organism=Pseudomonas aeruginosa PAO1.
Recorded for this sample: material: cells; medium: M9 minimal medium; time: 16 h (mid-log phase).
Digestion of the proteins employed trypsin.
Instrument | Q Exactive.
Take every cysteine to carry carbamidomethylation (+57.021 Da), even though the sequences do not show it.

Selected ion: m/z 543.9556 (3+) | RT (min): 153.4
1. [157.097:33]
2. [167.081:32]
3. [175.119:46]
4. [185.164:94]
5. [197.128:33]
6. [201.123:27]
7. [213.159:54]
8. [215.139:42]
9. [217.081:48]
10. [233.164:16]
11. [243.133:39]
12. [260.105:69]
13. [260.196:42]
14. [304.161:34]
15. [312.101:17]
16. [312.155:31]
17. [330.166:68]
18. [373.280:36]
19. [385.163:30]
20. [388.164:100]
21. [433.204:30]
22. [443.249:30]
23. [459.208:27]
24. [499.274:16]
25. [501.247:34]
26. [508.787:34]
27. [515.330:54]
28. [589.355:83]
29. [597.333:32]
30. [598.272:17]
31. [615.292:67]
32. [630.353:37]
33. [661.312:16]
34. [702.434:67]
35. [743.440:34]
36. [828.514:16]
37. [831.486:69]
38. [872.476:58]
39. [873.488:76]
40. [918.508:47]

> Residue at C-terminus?
Lysine, i.e. K.

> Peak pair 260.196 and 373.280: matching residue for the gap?
The gap is 113.084, which matches leucine or isoleucine (L/I), residue mass 113.084.

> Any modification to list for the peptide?
None.

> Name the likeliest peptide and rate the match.
MQQLNPSEISEIIK
How sure: very high, 99%

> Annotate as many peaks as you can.
b2 = 260.105, y2 = 260.196, internal SEI-H2O = 312.155, internal SEI = 330.166, y3 = 373.280, b3 = 388.164, internal ISEI = 443.249, internal EISE = 459.208, y9-H2O(2+) = 499.274, b4 = 501.247, y5 = 589.355, b5-NH3 = 598.272, b5 = 615.292, y6 = 702.434, y7 = 831.486, y8 = 918.508
Apparently also in the isolation window: VLELDGGLRL/2 at m/z 542.82, with b2 = 213.159, y5 = 515.330, y6 = 630.353, y7 = 743.440, y8 = 872.476